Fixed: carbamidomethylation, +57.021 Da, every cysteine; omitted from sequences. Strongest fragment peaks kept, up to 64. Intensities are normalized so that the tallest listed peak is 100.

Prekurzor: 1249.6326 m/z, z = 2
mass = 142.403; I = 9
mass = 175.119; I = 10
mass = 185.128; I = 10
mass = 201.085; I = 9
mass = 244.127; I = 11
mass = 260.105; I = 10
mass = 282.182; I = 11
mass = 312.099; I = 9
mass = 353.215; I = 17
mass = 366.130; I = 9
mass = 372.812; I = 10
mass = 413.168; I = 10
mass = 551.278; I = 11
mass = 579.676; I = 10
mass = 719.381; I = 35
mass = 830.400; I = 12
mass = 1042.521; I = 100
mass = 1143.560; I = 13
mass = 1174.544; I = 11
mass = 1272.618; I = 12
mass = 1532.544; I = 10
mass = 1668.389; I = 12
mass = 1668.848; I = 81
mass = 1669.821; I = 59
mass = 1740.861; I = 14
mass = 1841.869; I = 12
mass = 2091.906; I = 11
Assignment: LAECVSVAPVTVETPPEPGATAFR - good
Formula: C110H176N28O36S
Error: -0.7 ppm
From protein: Docking protein 1 (DOK1, Q99704)
Position in protein: 67-90
Order not fixed by the main ion series: L1-A2, E3-A8, P9-V12, P15-E17, P18-F23
Peak labels:
mass = 142.403; I = 9; ion = ?
mass = 175.119; I = 10; ion = y1
mass = 185.128; I = 10; ion = b2
mass = 201.085; I = 9; ion = internal AE
mass = 244.127; I = 11; ion = internal ATA
mass = 260.105; I = 10; ion = internal CV
mass = 282.182; I = 11; ion = ?
mass = 312.099; I = 9; ion = ?
mass = 353.215; I = 17; ion = ?
mass = 366.130; I = 9; ion = ?
mass = 372.812; I = 10; ion = ?
mass = 413.168; I = 10; ion = ?
mass = 551.278; I = 11; ion = ?
mass = 579.676; I = 10; ion = ?
mass = 719.381; I = 35; ion = y7
mass = 830.400; I = 12; ion = b8
mass = 1042.521; I = 100; ion = y10
mass = 1143.560; I = 13; ion = y11
mass = 1174.544; I = 11; ion = ?
mass = 1272.618; I = 12; ion = y12
mass = 1532.544; I = 10; ion = ?
mass = 1668.389; I = 12; ion = ?
mass = 1668.848; I = 81; ion = y16
mass = 1669.821; I = 59; ion = ?
mass = 1740.861; I = 14; ion = ?
mass = 1841.869; I = 12; ion = ?
mass = 2091.906; I = 11; ion = ?

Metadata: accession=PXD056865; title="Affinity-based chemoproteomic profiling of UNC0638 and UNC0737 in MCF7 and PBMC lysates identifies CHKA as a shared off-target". The sample material stems from Homo sapiens. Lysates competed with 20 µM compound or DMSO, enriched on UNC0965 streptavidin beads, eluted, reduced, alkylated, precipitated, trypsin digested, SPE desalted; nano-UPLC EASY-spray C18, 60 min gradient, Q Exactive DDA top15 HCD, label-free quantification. Sample conditions: strain: peripheral blood mononuclear cells; material: whole cell lysate; extract: affinity pull-down on immobilised UNC0965 (biotinylated UNC0638). Cleaved with trypsin. Mass spectrometer used: Q Exactive. Note that fragments of known charge are reported as if singly charged.